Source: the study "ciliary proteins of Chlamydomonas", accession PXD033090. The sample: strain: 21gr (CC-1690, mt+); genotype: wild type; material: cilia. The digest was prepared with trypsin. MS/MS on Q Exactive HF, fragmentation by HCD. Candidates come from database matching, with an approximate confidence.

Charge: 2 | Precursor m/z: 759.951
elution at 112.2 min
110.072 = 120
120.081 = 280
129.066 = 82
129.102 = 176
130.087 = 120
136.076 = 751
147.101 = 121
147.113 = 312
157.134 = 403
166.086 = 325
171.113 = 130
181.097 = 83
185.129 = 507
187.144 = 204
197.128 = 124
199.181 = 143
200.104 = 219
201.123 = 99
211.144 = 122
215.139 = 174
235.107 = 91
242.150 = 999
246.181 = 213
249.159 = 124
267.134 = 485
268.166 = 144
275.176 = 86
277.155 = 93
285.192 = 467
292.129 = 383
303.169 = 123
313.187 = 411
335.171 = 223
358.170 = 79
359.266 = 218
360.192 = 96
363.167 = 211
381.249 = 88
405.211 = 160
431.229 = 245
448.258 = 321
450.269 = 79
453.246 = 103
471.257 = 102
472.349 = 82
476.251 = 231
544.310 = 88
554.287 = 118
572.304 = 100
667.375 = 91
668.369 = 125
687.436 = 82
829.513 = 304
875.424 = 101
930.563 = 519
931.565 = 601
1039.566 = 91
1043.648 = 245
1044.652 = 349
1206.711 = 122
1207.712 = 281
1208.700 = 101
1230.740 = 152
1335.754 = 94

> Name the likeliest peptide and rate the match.
1) LAGAYLTAANTIIVK (99%)

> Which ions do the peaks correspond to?
y1 (147.11); y2 (246.18); y3 (359.27); y4 (472.35); y6 (687.44); y8 (829.51); y9 (930.56); y10 (1043.65); y11 (1206.71); b2 (185.13); b3 (242.15); b4 (313.19); b5 (476.25); y1-H2O (129.10); y1-NH3 (130.09); a2 (157.13); a4 (285.19); a5 (448.26); AGA internal (200.10); GAY internal (292.13); TAAN internal (358.17); AGAY internal (363.17); GAYL internal (405.21); immonium Y (136.08); y9 isotope (931.57)